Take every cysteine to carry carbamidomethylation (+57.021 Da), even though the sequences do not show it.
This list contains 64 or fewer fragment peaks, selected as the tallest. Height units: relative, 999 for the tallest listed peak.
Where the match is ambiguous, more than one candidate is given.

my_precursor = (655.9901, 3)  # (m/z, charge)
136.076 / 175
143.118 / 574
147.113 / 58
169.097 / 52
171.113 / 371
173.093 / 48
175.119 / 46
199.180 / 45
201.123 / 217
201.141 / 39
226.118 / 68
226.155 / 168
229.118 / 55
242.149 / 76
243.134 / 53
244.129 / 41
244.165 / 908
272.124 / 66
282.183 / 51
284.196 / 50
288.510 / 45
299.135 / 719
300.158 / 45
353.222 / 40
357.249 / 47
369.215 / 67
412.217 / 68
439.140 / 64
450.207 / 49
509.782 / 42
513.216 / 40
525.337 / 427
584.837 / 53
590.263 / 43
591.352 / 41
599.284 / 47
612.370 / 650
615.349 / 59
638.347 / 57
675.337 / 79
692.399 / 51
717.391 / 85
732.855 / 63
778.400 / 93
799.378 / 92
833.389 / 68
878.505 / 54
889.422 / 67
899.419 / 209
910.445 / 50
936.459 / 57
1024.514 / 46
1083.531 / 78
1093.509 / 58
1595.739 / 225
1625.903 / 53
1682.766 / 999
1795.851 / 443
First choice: GLLSMDKQADEYENKPK - almost certain
Calculated mass: 1964.9513 Da
Precursor mass error: -1.5 ppm
Intensity explained: 54%
Protein match: Uncharacterized protein (NEMVEDRAFT_v1g232296, A7RUV4)
Location: 72-88
Residues the ladder does not order: G1-L2, K7-Q8, A9-Y12, E13-K15
Peak labels:
  147.113 y1
  244.165 y2
  615.349 y5
  1093.509 y9
  675.337 y11 2+
  732.855 y12 2+
  1595.739 y13
  1682.766 y14
  1795.851 y15
  171.113 b2
  284.196 b3
  226.155 y2-H2O
  889.422 y15-H2O 2+
  353.222 b4-H2O
  599.284 b6-H2O
  143.118 a2
  201.123 internal LS
  244.129 internal DK
  136.076 imm Y

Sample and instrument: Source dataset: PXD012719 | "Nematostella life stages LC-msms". The sample was sourced from Nematostella vectensis. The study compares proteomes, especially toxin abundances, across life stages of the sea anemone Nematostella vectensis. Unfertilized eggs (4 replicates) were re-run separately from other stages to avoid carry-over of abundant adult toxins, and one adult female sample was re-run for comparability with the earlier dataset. The enzyme used for digestion was trypsin. Instrument for these spectra: Q Exactive. The peak lists were processed by MaxQuant, which moves fragments of known charge to their 1+ m/z.